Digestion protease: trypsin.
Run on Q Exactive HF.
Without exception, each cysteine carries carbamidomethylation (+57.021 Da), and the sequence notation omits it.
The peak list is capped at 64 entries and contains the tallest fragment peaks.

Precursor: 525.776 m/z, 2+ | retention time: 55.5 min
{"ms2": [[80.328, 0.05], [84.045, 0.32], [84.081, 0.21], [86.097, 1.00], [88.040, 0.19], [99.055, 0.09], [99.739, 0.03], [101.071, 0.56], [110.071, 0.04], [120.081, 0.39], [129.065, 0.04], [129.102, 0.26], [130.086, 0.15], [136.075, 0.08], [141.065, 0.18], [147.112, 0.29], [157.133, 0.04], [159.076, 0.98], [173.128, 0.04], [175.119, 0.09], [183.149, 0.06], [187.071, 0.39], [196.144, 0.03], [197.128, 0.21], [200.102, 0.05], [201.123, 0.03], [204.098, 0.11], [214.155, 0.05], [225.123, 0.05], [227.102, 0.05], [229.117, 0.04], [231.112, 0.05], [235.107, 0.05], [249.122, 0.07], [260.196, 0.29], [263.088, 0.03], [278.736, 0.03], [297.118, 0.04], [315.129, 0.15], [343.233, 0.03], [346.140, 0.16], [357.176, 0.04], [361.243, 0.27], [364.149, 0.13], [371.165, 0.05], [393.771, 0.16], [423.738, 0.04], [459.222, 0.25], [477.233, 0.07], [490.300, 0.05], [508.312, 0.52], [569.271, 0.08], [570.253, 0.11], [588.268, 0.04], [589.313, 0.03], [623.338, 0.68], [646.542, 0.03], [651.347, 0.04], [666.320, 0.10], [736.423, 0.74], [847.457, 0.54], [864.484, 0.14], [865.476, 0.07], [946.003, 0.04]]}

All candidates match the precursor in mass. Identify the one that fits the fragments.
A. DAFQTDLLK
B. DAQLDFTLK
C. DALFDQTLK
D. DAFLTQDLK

B, i.e. DAQLDFTLK. For the b and y ions, the match counts are 4 for A, 9 for B, 5 for C and 4 for D.

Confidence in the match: very strong
Interpreted peaks: 84.045: imm. Q-NH3, 84.081: imm. K-NH3, 86.097: imm. L/I, 88.040: a1, 101.071: imm. Q, 120.081: imm. F, 129.102: y1-H2O, 130.086: y1-NH3, 147.112: y1, 159.076: a2, 187.071: b2, 200.102: int. AQ, 201.123: int. LD-CO, 229.117: int. LD, 231.112: int. FT-H2O, 249.122: int. FT, 260.196: y2, 297.118: b3-H2O, 315.129: b3, 343.233: y3-H2O, 346.140: int. DFT-H2O, 357.176: int. QLD, 361.243: y3, 364.149: int. DFT, 423.738: y7-H2O++, 477.233: int. LDFT, 490.300: y4-H2O, 508.312: y4, 623.338: y5, 736.423: y6, 847.457: y7-NH3, 864.484: y7